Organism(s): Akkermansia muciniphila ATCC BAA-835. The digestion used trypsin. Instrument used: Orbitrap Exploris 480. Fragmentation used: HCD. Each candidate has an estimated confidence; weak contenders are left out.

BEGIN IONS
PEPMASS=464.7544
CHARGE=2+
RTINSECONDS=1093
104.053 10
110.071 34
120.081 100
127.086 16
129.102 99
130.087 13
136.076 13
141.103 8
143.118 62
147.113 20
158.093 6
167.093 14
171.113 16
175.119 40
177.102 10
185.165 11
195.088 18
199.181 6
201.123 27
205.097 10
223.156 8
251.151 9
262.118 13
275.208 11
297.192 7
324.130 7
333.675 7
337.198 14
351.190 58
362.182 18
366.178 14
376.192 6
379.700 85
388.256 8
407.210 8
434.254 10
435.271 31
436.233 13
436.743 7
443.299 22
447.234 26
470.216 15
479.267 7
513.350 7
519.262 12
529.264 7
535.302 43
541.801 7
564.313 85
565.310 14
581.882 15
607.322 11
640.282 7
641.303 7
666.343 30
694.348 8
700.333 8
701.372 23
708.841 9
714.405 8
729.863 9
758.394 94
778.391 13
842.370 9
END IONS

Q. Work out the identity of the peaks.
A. 110.07 Imm-H, 120.08 Imm-F, 143.12 a2, 158.09 y1-17, 167.09 int GH-28, 171.11 b2, 175.12 y1, 195.09 int GH, 324.13 int GHE, 351.19 y5^2, 379.70 y6^2, 435.27 y3, 564.31 y4, 641.30 b6, 701.37 y5, 758.39 y6

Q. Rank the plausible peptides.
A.
1. GLGHEFLR: 99%

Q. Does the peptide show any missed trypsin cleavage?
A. None were missed.

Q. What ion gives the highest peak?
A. m/z 120.081: Imm-F, the immonium ion of phenylalanine.

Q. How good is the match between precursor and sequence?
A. The error is +1.7 ppm, given a calculated m/z of 464.7536.

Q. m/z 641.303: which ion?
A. The peak at m/z 641.303 belongs to b6, i.e. the first 6 residues (GLGHEF), charge 1+.